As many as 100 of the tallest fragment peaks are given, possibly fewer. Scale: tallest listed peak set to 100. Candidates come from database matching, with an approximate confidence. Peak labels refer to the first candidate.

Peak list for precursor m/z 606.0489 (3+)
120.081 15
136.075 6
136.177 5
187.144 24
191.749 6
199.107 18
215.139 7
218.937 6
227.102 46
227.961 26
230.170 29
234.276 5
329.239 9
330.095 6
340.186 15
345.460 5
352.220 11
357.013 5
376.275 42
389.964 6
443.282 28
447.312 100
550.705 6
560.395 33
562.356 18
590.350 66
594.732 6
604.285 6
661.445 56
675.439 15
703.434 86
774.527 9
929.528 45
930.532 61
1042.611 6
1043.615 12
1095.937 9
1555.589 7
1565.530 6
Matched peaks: 376.275: y1+ +K[TMT6plex] | 447.312: y2+ +A | 560.395: y3+ +L | 661.445: y4+ +T | 774.527: y5+ +I | 329.239: b1+ +[TMT6plex]-V | 443.282: b2+ +N | 590.350: b3+ +F | 703.434: b4+ +L | 929.528: b6+ +PE | 1042.611: b7+ +I | 562.356: a3+ | 675.439: a4+ | 187.144: IT-CO internal | 199.107: PE-CO internal | 215.139: IT internal | 227.102: PE internal | 340.186: LPE internal | 120.081: F immonium | 230.170: whole tag
Match: [TMT6plex]-VNFLPEIITLAK[TMT6plex] - very strong
Mods: a TMT 6/10/11-plex tag on the N-terminus and a TMT 6/10/11-plex tag on K12 | Elemental formula: C81[13C]8H148N16[15N]2O21 | Calculated monoisotopic mass: 1815.1276 Da | Precursor mass error: -1.5 ppm | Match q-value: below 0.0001 | Protein match: Dynein heavy chain, cytoplasmic (Dhc64C, P37276) | Protein positions: 731-742 | Protein's organism: Drosophila melanogaster | Neutral mass: 1815.125 Da | Residues the ladder does not order: P5-E6

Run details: The sample analysed here came from Drosophila melanogaster. 18-24 h embryos lysed in NP40 buffer; anti-HA magnetic bead IP; methanol/chloroform precipitation, trypsin digestion, TMT10plex labelling, pooled; MudPIT (C18/SCX) nanoLC-MS/MS with data-dependent HCD on Orbitrap. The peptides come from proteins digested with trypsin. Instrument = Orbitrap Fusion; fragmentation = HCD.